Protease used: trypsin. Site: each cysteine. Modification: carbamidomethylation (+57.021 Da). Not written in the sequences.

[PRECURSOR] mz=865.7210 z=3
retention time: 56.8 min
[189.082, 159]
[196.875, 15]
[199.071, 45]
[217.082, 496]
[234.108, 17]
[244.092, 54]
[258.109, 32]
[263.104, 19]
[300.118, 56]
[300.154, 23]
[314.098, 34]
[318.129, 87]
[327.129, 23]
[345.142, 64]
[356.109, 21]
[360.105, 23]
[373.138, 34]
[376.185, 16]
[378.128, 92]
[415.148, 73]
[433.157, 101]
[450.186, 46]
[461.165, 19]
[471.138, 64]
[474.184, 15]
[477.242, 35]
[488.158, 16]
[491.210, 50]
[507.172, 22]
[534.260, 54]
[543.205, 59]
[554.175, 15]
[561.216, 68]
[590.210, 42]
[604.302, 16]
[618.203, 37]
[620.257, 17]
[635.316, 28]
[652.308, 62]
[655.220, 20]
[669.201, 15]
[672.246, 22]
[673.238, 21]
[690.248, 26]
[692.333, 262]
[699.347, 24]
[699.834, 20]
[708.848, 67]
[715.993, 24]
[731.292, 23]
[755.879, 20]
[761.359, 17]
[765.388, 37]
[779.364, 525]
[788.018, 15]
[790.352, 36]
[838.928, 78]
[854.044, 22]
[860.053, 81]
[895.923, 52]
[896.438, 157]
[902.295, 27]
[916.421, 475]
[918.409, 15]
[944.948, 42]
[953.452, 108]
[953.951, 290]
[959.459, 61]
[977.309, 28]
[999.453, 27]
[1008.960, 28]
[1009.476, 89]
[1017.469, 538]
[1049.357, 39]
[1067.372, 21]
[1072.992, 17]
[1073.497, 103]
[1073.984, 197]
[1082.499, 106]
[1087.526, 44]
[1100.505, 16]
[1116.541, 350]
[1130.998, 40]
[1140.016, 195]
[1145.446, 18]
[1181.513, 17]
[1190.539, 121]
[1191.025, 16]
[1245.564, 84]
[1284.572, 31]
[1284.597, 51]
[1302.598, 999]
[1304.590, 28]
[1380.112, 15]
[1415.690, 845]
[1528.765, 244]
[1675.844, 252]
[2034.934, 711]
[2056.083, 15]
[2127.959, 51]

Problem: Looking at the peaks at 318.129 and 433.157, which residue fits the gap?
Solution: Difference 115.028, in line with aspartate (D) (residue mass 115.027).

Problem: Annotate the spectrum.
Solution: 477.242 [y5] | 534.260 [y6] | 635.316 [y7] | 692.333 [y8] | 779.364 [y9] | 916.421 [y10] | 1017.469 [y11] | 1116.541 [y12] | 1245.564 [y13] | 1302.598 [y14] | 1415.690 [y15] | 1528.765 [y16] | 1675.844 [y17] | 895.923 [y18 2+] | 953.452 [y19 2+] | 2034.934 [y20] | 217.082 [b2] | 318.129 [b3] | 433.157 [b4] | 561.216 [b5] | 690.248 [b6] | 1067.372 [b9] | 761.359 [y9-H2O] | 999.453 [y11-H2O] | 1284.597 [y14-H2O] | 699.347 [y15-H2O 2+] | 699.834 [y15-NH3 2+] | 755.879 [y16-H2O 2+] | 944.948 [y19-NH3 2+] | 1008.960 [y20-H2O 2+] | 1072.992 [y21-H2O 2+] | 1073.497 [y21-NH3 2+] | 1130.998 [y22-NH3 2+] | 1181.513 [y23-NH3 2+] | 199.071 [b2-H2O] | 300.118 [b3-H2O] | 415.148 [b4-H2O] | 543.205 [b5-H2O] | 672.246 [b6-H2O] | 673.238 [b6-NH3] | 902.295 [b8-H2O] | 1049.357 [b9-H2O] | 860.053 [p-NH3 3+] | 244.092 [internal DQ] | 258.109 [internal QE] | 263.104 [internal DF] | 300.154 [internal LGE] | 327.129 [internal TDQ-H2O] | 345.142 [internal TDQ] | 360.105 [internal EDD] | 373.138 [internal DQE] | 376.185 [internal DFI] | 378.128 [internal DDF] | 474.184 [internal TDQE] | 488.158 [internal DQED] | 491.210 [internal DDFI] | 507.172 [internal EDDF]

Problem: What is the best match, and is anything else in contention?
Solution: TDTDQEDDFILGEVTHSGTGGSSAR (confidence 0.99)

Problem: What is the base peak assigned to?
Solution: You are looking at y14 at m/z 1302.598, which corresponds to the last 14 residues (GEVTHSGTGGSSAR), charge 1+.